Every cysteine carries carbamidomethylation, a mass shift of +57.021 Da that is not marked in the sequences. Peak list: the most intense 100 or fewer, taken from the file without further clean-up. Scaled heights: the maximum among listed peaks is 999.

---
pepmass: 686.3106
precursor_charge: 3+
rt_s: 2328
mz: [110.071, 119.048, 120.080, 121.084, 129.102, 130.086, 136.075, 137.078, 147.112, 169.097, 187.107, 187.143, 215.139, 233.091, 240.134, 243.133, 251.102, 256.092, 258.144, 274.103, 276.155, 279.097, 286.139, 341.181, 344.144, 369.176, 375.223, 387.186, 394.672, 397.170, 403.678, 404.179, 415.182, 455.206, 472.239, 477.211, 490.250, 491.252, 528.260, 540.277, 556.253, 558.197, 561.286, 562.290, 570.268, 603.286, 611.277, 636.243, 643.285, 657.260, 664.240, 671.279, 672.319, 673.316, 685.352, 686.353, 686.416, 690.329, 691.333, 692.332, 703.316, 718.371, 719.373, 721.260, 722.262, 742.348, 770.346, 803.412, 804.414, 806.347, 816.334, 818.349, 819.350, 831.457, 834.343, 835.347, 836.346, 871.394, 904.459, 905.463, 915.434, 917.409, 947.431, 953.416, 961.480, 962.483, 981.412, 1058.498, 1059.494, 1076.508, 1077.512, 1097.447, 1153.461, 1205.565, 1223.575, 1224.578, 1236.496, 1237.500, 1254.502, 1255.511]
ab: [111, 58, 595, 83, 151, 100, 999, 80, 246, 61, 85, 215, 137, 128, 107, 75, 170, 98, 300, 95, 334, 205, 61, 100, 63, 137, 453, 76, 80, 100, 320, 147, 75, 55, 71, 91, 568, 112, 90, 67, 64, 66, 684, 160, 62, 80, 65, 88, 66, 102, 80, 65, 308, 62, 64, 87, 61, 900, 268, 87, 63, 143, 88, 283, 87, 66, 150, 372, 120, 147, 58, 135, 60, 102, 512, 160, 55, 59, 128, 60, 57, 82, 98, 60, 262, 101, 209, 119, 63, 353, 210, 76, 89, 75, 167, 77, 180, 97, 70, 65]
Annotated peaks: y1 147.112, y2 276.155, y3 375.223, y4 490.250, y5 561.286, y6 690.329, y7 803.412, y8 904.459, y9 961.480, y10 1076.508, y11 1223.575, y17²⁺ 947.431, b2 279.097, b5 664.240, b6 721.260, b7 834.343, b8 981.412, b10 1153.461, b11 1254.502, y1-H2O 129.102, y1-NH3 130.086, y2-H2O 258.144, y4-H2O 472.239, y6-H2O 672.319, y10-H2O 1058.498, y11-H2O 1205.565, y11-H2O²⁺ 603.286, y17-CH4SO²⁺ 915.434, b6-CH4SO 657.260, b7-CH4SO 770.346, b7-H2O 816.334, b8-CH4SO 917.409, b11-H2O 1236.496, a2 251.102, a5 636.243, a7 806.347, a8 953.416, int. TI-CO 187.143, int. TI 215.139, int. IE 243.133, int. N[Deamidated]GT-H2O 256.092, int. N[Deamidated]GT 274.103, int. ADV 286.139, int. DVE 344.144, int. N[Deamidated]GTI 387.186, int. EADV 415.182, int. M[Oxidation]HGI 455.206, imm H 110.071, imm F 120.080, imm Y 136.075, imm F isotope 121.084, imm Y isotope 137.078, y4 isotope 491.252, y5 isotope 562.290, y6-H2O isotope 673.316, y6 isotope 691.333, y6 2nd isotope 692.332, b6 isotope 722.262, y7 isotope 804.414, b7 isotope 835.347, b7 2nd isotope 836.346, y8 isotope 905.463, y9 isotope 962.483, y10-H2O isotope 1059.494, y10 isotope 1077.512, y11 isotope 1224.578, b11-H2O isotope 1237.500, b11 isotope 1255.511
Candidate: YDTM[Oxidation]HGIFN[Deamidated]GTIEADVEK (strong, 90%); else YDTMH[Oxidation]GIFN[Deamidated]GTIEADVEK (very weak, 5%)
Too few site-determining ions to place the modification firmly.
Molecular formula: C89H133N21O33S
Monoisotopic mass: 2055.9095 Da
Mass error: +0.2 ppm
Matched intensity: 81%
Bond coverage: 15 of 17
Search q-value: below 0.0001

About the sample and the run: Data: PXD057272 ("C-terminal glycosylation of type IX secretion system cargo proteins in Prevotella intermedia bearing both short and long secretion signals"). Species: Prevotella intermedia ATCC 25611 = DSM 20706. Digestion was done with trypsin. Acquisition was done on Orbitrap Fusion Lumos.